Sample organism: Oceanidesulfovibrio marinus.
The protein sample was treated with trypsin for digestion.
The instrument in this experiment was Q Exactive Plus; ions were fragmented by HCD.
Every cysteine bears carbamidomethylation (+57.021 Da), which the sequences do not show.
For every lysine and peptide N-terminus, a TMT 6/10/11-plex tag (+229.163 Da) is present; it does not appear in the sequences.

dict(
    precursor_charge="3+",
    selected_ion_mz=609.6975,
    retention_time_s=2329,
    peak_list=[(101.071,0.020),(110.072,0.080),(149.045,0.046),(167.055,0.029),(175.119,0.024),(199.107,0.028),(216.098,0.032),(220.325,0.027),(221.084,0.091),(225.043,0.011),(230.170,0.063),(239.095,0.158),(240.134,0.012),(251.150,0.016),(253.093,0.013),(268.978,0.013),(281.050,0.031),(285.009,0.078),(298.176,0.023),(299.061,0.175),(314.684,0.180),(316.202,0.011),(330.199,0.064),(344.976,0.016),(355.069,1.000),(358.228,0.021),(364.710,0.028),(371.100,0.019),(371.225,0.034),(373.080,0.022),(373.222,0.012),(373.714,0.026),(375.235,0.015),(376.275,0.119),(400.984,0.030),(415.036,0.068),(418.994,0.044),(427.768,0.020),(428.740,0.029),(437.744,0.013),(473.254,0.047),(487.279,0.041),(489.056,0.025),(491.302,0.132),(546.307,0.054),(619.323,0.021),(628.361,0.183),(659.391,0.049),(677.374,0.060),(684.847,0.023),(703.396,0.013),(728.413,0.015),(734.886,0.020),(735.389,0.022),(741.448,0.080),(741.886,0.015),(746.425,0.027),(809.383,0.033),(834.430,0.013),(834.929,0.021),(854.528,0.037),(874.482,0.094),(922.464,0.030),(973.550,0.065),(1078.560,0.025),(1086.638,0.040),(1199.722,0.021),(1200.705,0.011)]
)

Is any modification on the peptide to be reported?
No, there is none to report.

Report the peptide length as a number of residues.
It has 12 residues.

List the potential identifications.
TNTLSQVLLHDK
Certainty: 99%
Next best: none found

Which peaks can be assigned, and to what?
imm(Q)	101.071
imm(H)	110.072
whole tag	230.170
y3^2	314.684
y4^2	371.225
y1	376.275
y5^2	427.768
y2	491.302
b3	546.307
y3	628.361
b4	659.391
b5-H2O	728.413
y4	741.448
b5	746.425
y5	854.528
b6	874.482
b7	973.550
b8	1086.638
b9	1199.722

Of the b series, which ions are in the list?
b3, b4, b5, b6, b7, b8 and b9.